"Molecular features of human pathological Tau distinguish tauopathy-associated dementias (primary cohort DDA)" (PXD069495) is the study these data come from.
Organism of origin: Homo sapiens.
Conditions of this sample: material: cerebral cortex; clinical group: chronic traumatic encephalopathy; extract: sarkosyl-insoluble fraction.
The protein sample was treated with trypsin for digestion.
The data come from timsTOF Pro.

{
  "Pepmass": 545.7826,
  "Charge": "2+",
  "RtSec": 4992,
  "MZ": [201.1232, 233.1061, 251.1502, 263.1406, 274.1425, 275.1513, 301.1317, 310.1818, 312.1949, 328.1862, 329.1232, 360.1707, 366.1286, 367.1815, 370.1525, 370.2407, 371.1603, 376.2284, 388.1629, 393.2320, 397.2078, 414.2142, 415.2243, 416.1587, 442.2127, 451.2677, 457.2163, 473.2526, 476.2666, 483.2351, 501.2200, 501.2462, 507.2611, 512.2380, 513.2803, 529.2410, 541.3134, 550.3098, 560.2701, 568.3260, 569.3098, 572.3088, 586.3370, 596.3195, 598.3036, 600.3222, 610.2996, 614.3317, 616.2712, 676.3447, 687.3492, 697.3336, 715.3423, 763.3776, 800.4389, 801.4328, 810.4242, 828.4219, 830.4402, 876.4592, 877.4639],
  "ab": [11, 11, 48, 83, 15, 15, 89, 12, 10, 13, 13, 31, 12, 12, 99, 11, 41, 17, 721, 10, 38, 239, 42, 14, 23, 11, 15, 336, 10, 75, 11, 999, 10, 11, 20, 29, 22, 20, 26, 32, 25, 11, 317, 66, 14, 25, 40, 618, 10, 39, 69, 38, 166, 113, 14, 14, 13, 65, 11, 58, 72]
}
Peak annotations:
263.1406 → y2 +PF
376.2284 → y3 +I
513.2803 → y4 +H
676.3447 → y5 +Y
763.3776 → y6 +S
876.4592 → y7 +L
328.1862 → b3 +DVL
415.2243 → b4 +S
715.3423 → b6 +YH
828.4219 → b7 +I
310.1818 → b3-H2O
397.2078 → b4-H2O
560.2701 → b5-H2O
697.3336 → b6-H2O
810.4242 → b7-H2O
687.3492 → a6
Candidates, best first:
- DVLSYHIPF	probable, 90%
Modifications: none
Elemental formula: C53H75N11O14
Calculated monoisotopic mass: 1089.5495 Da
Precursor mass error: +1.1 ppm
Matched intensity: 16%
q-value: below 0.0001
Precursor neutral mass: 1089.551 Da
Specificity: one end was not made by the enzyme
Order not shown by the fragments: D1-V2, P8-F9